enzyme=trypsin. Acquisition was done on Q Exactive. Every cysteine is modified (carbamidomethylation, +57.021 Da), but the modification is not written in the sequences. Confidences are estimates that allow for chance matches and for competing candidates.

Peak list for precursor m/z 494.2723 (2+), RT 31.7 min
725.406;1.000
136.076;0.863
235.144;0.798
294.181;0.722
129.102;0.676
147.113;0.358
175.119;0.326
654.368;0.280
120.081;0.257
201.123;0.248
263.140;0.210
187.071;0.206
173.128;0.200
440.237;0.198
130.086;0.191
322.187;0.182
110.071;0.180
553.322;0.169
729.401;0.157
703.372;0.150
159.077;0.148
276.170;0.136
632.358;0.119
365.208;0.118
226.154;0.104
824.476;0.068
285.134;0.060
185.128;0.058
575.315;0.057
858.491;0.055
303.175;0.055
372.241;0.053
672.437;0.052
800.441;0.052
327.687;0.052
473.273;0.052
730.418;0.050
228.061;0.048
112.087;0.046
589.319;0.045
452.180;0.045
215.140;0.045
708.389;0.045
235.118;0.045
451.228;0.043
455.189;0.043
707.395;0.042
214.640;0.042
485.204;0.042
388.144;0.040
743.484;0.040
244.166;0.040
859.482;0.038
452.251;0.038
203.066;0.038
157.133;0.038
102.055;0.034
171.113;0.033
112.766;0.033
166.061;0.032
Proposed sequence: YVATLHQR 0.99
Elemental formula: C44H70N14O12 | Explained intensity: 45% | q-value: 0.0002 | Neutral mass: 986.530 Da | Stretches of unproven order: none
Fragment annotation: 110.071 = imm. H, 112.087 = imm. R-NH3, 136.076 = imm. Y, 171.113 = int(VA), 175.119 = y1, 215.140 = int(TL), 235.144 = a2, 263.140 = b2, 303.175 = y2, 327.687 = y5^2+, 440.237 = y3, 553.322 = y4, 654.368 = y5, 707.395 = y6-H2O, 725.406 = y6, 824.476 = y7